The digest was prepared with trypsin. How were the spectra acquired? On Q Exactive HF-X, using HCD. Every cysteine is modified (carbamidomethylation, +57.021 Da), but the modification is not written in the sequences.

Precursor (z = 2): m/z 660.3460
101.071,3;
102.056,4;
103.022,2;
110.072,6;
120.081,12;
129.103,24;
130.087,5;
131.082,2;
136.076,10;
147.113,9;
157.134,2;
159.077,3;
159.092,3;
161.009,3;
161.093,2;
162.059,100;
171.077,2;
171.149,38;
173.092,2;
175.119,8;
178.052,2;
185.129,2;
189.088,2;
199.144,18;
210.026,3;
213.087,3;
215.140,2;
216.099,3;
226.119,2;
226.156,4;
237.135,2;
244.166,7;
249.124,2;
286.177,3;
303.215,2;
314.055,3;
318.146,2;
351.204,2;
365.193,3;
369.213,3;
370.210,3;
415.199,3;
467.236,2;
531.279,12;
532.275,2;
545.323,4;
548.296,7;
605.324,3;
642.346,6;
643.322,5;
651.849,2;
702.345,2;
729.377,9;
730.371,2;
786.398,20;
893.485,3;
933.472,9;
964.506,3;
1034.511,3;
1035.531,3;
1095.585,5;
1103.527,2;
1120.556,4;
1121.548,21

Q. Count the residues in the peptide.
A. A total of 13 residues.

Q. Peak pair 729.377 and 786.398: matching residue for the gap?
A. The match is glycine (G): gap 57.021, residue mass 57.021.

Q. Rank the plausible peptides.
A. VVSTFGPTPTGEK
Probability correct: 99%

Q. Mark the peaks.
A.
* 102.056 = imm(E)
* 120.081 = imm(F)
* 129.103 = y1-H2O
* 130.087 = y1-NH3
* 147.113 = y1
* 171.149 = a2
* 199.144 = b2
* 286.177 = b3
* 365.193 = y7++
* 369.213 = b4-H2O
* 467.236 = y9++
* 531.279 = y5
* 729.377 = y7
* 786.398 = y8
* 933.472 = y9
* 1034.511 = y10
* 1103.527 = y11-H2O
* 1121.548 = y11